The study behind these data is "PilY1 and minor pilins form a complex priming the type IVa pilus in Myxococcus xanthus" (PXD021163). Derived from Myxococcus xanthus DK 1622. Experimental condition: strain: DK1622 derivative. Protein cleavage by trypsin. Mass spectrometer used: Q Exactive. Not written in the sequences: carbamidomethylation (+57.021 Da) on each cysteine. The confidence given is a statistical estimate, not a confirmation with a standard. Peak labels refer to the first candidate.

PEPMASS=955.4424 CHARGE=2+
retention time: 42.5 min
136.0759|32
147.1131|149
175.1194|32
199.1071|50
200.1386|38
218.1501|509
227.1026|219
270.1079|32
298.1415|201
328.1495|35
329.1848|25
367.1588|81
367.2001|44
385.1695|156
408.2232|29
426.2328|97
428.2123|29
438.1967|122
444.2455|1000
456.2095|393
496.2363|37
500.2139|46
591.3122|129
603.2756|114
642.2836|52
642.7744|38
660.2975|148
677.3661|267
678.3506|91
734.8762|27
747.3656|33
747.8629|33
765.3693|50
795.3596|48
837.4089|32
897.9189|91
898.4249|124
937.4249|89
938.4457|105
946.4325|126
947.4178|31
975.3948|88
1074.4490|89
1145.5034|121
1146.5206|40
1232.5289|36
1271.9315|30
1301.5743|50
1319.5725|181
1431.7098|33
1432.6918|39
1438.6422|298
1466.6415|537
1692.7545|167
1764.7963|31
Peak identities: y1 +K (147.1131), y2 +A (218.1501), y4 +PE (444.2455), y5 +F (591.3122), y6 +S (678.3506), y7 +S (765.3693), y14^2 (747.3656), y17^2 +TAE (897.9189), b9 (975.3948), b10 +V (1074.4490), b11 +A (1145.5034), b12 +S (1232.5289), b13 +S (1319.5725), b13^2 (660.2975), b14 +F (1466.6415), b16 +PE (1692.7545), y2-H2O (200.1386), y3-H2O (329.1848), y4-H2O (426.2328), b3-H2O (270.1079), b13-H2O (1301.5743), a14 (1438.6422), precursor-H2O^2 (946.4325), internal PE-CO (199.1071), internal PE (227.1026), internal PEA (298.1415), y14^2 13C (747.8629), y17^2 13C (898.4249)
Proposed peptide: DTAESARDEVASSFPEAK
Confidence in the match: high, 99%
Modifications: none
Chemical formula: C79H124N22O33
Monoisotopic mass: 1908.8701 Da
Precursor error: +0.1 ppm
Matched intensity: 70%
Cleavages seen: 10 of 17
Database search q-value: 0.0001
Source protein: Ribosomal protein L11 methyltransferase (prmA, Q1DD74)
Residues: 63-80
Protein's organism: Myxococcus xanthus
Precursor neutral mass: 1908.870 Da